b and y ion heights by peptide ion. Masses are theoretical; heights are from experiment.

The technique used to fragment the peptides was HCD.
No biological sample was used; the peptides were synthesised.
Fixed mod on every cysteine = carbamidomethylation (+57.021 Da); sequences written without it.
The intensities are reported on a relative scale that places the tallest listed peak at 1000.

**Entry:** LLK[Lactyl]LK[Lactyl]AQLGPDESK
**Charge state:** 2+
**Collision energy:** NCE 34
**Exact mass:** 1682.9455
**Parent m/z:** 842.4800
147.113 (rel. 168) y1
234.145 (rel. 201) y2
427.292 (rel. 819) b3
575.267 (rel. 310) y5
632.289 (rel. 1000) y6
745.373 (rel. 572) y7
944.468 (rel. 604) y9
1144.584 (rel. 638) y10
1257.668 (rel. 282) y11

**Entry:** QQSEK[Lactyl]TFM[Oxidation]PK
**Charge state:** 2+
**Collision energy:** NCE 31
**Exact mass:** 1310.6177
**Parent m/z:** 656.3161
147.113 (rel. 270) y1
244.166 (rel. 1000) y2
257.124 (rel. 204) b2
344.156 (rel. 26) b3
391.201 (rel. 294) y3
420.220 (rel. 83) y6^2+
473.199 (rel. 18) b4
528.258 (rel. 35) y8^2+
538.269 (rel. 235) y4
592.287 (rel. 178) y9^2+
639.317 (rel. 511) y5
673.315 (rel. 11) b5
774.363 (rel. 4) b6
839.433 (rel. 168) y6
968.476 (rel. 100) y7
1055.508 (rel. 137) y8

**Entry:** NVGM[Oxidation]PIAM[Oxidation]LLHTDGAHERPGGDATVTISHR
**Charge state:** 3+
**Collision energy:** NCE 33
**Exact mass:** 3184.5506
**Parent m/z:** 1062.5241
175.119 (rel. 511) y1
214.119 (rel. 546) b2
271.140 (rel. 760) b3
418.175 (rel. 263) b4
613.342 (rel. 87) y5
683.863 (rel. 78) y13^2+
880.943 (rel. 1000) y17^2+
884.495 (rel. 328) y8
938.456 (rel. 267) y18^2+
988.980 (rel. 436) y19^2+
1057.510 (rel. 932) y20^2+
1114.052 (rel. 528) y21^2+
1170.594 (rel. 190) y22^2+
1210.617 (rel. 276) y12
1244.111 (rel. 99) y23^2+
1279.630 (rel. 229) y24^2+
1384.698 (rel. 316) y26^2+
1760.879 (rel. 130) y17

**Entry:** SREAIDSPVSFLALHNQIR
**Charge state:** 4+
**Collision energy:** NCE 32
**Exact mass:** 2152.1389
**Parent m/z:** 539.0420
175.119 (rel. 542) y1
244.140 (rel. 124) b2
265.656 (rel. 24) y4^2+
279.156 (rel. 46) b5^2+
288.203 (rel. 190) y2
322.194 (rel. 54) y8^3+
334.185 (rel. 221) y5^2+
336.669 (rel. 68) b6^2+
373.183 (rel. 158) b3
380.185 (rel. 7) b7^2+
390.727 (rel. 179) y6^2+
400.228 (rel. 78) y10^3+
416.262 (rel. 64) y3
426.246 (rel. 318) y7^2+
428.712 (rel. 129) b8^2+
433.251 (rel. 17) y11^3+
444.220 (rel. 450) b4
465.602 (rel. 147) y12^3+
482.788 (rel. 187) y8^2+
530.305 (rel. 696) y4
556.322 (rel. 467) y9^2+
557.304 (rel. 430) b5
595.296 (rel. 13) b11^2+
599.838 (rel. 1000) y10^2+
637.343 (rel. 76) y17^3+
649.372 (rel. 530) y11^2+
667.363 (rel. 636) y5
672.331 (rel. 858) b6
697.899 (rel. 371) y12^2+
759.363 (rel. 956) b7
780.448 (rel. 547) y6
798.928 (rel. 45) y14^2+
812.428 (rel. 37) b15^2+
851.485 (rel. 500) y7
855.470 (rel. 44) y15^2+
1111.637 (rel. 20) y9
1198.669 (rel. 98) y10

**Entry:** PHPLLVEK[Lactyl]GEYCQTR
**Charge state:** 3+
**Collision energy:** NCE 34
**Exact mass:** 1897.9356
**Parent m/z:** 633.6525
175.119 (rel. 479) y1
235.119 (rel. 1000) b2
276.167 (rel. 200) y2
332.172 (rel. 52) b3
404.225 (rel. 307) y3
445.256 (rel. 368) b4
493.787 (rel. 35) b8^2+
522.298 (rel. 42) b9^2+
558.340 (rel. 625) b5
657.408 (rel. 459) b6
786.451 (rel. 394) b7
913.383 (rel. 517) y7
986.567 (rel. 72) b8
1043.588 (rel. 124) b9
1172.631 (rel. 133) b10

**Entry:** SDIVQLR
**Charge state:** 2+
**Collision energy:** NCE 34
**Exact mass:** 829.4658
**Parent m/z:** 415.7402
175.119 (rel. 377) y1
203.066 (rel. 207) b2
258.169 (rel. 16) y4^2+
288.203 (rel. 138) y2
316.150 (rel. 63) b3
416.262 (rel. 677) y3
515.330 (rel. 1000) y4
628.414 (rel. 484) y5
743.441 (rel. 105) y6